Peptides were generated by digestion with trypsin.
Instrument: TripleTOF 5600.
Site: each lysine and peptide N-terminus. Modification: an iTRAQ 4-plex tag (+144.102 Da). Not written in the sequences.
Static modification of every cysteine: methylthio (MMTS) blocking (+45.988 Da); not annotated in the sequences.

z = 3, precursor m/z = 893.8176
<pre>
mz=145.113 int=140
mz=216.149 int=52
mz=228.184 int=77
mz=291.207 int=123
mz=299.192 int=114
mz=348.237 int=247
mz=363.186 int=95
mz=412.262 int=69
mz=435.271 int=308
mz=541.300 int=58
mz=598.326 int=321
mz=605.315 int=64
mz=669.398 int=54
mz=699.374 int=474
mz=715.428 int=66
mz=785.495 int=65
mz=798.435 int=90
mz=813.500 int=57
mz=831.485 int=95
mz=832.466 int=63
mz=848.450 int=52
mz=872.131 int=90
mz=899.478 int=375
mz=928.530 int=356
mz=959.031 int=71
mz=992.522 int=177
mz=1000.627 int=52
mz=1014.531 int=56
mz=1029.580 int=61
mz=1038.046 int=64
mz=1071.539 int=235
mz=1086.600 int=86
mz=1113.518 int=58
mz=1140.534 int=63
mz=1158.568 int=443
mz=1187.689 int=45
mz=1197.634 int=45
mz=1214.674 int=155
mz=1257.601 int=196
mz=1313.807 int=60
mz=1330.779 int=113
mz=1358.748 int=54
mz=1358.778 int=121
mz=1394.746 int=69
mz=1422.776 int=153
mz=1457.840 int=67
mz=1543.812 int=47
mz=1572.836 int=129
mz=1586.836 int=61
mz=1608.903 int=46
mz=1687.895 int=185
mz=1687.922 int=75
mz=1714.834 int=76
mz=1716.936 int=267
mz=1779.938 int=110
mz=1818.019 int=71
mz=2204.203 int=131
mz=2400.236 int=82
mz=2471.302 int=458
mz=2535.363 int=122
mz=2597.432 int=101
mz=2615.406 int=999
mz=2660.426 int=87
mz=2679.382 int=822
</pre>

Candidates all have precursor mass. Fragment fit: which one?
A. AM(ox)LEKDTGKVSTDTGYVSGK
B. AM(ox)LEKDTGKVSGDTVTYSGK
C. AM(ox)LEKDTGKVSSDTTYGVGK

Candidate B, AM(ox)LEKDTGKVSGDTVTYSGK.

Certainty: very strong
Assignments:
* 348.237 = y(2) +GK
* 435.271 = y(3) +S
* 598.326 = y(4) +Y
* 699.374 = y(5) +T
* 798.435 = y(6) +V
* 899.478 = y(7) +T
* 1014.531 = y(8) +D
* 1071.539 = y(9) +G
* 1158.568 = y(10) +S
* 1586.836 = y(13) +GKV
* 1687.922 = y(14) +T
* 2204.203 = y(17) +EKD
* 216.149 = b(1) +A
* 363.186 = b(2) +M(ox)
* 605.315 = b(4) +LE
* 992.522 = b(6) +KD
* 1422.776 = b(9) +TGK
* 1608.903 = b(11) +VS
* 928.530 = b(6)-CH4SO
* 1029.580 = b(7)-CH4SO
* 1086.600 = b(8)-CH4SO